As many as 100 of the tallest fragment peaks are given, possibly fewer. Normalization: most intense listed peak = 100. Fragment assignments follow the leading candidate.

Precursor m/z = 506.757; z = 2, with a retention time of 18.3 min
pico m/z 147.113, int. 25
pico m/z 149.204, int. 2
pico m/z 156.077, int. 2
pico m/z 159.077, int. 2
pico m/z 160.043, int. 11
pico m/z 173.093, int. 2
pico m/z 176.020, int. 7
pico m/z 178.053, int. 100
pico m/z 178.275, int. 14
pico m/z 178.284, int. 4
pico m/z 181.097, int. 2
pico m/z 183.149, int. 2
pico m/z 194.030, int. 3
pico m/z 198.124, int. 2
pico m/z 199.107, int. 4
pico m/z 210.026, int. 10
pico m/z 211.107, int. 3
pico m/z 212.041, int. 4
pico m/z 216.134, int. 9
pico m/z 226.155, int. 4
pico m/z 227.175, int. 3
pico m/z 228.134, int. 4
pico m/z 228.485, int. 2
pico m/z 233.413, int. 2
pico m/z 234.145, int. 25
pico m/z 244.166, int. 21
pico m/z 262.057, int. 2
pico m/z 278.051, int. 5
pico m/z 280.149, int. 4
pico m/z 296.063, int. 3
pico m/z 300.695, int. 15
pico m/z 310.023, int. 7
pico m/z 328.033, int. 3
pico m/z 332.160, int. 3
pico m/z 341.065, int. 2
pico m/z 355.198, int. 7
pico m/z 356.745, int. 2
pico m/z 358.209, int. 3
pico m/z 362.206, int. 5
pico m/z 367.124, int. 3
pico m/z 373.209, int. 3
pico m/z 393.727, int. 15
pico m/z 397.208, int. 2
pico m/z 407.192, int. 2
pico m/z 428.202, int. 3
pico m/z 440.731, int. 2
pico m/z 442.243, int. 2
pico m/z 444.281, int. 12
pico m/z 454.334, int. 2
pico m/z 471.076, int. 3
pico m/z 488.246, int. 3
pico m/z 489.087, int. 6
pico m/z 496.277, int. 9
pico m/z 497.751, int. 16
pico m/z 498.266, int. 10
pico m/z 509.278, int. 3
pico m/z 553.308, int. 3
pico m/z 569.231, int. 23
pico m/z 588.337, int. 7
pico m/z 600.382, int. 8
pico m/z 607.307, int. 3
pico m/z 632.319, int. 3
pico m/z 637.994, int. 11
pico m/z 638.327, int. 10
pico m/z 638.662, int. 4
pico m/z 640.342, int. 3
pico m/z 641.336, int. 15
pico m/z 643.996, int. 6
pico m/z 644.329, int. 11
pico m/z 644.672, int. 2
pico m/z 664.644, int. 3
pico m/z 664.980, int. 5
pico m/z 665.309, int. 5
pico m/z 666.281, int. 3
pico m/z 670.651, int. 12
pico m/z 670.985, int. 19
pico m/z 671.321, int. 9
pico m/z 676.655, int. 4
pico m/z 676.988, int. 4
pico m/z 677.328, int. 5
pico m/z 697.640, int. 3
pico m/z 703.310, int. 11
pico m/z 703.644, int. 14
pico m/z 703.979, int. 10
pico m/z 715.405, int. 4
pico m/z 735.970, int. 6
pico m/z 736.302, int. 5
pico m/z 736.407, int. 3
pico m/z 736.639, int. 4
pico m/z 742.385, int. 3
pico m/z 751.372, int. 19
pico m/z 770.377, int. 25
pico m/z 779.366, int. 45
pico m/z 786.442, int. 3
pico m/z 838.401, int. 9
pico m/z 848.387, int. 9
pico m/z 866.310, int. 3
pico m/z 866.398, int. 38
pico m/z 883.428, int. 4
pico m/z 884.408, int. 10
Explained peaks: 147.113 y1 | 234.145 y2 | 444.281 y4 | 600.382 y5 | 300.695 y5(2+) | 715.405 y6 | 358.209 y6(2+) | 786.442 y7 | 393.727 y7(2+) | 569.231 b5 | 666.281 b6 | 779.366 b7 | 866.398 b8 | 216.134 y2-18 | 848.387 b8-18 | 751.372 a7 | 838.401 a8 | 497.751 parent-18(2+)
Sequences that fit:
* [Gln->pyro-Glu]-QDADRPLSK (confident, 99%)
Elemental formula: C42H69N13O16 | Intensity explained: 34% | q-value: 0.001 | Protein match: Centrosomal protein of 170 kDa (CEP170, Q5SW79) | Residues: 692-700 | Measured neutral mass: 1011.499 Da | Residues whose order the peaks leave open: Q1-D2

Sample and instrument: The study covers Homo sapiens and Mus musculus. Recorded for this sample: genotype: JMJD5 catalytically dead mutant. Digestion of the proteins employed trypsin. MS instrument: Orbitrap Fusion Lumos | fragmentation: HCD.